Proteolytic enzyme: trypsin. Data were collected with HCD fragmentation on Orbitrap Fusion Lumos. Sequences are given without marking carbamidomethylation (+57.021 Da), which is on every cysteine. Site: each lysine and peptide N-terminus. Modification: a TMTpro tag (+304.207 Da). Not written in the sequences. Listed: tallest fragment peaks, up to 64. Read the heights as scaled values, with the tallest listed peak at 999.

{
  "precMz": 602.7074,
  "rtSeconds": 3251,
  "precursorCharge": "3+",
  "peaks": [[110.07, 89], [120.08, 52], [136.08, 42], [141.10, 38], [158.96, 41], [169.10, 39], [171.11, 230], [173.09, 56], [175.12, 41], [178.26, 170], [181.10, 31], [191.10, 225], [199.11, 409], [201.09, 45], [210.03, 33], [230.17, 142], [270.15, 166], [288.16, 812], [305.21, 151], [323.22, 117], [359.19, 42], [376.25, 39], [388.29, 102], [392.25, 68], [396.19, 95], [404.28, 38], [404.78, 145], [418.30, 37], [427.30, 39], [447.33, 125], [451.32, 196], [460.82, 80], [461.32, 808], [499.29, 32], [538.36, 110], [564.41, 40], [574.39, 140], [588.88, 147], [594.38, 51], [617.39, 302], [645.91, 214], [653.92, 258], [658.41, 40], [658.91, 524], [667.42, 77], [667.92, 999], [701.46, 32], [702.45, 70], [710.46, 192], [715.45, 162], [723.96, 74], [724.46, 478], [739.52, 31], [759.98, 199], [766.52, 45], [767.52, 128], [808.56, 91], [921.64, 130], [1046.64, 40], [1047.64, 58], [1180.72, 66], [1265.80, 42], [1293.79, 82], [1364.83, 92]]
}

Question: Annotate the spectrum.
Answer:
191.10,y2 +TA
288.16,y3 +P
359.19,y4 +A
376.25,b1 +A
808.56,b2 +K
404.78,b2++
921.64,b3 +I
461.32,b3++
538.36,b5++ +PG
588.88,b6++ +T
617.39,b7++ +G
667.92,b8++ +T
724.46,b9++ +L
759.98,b10++ +A
173.09,y2-H2O
270.15,y3-H2O
658.91,b8-H2O++
715.45,b9-H2O++
141.10,int(AP-CO)
169.10,int(AP)
171.11,int(PT-CO)
181.10,int(PT-H2O)
199.11,int(PT)
305.21,intact tag

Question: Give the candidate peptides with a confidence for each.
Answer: AKIPGTGTLAPTA
Reliability: 99%

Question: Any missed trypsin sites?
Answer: Missed sites: 1, after K2.

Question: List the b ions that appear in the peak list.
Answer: b1, b2, b3, b5, b6, b7, b8, b9 and b10.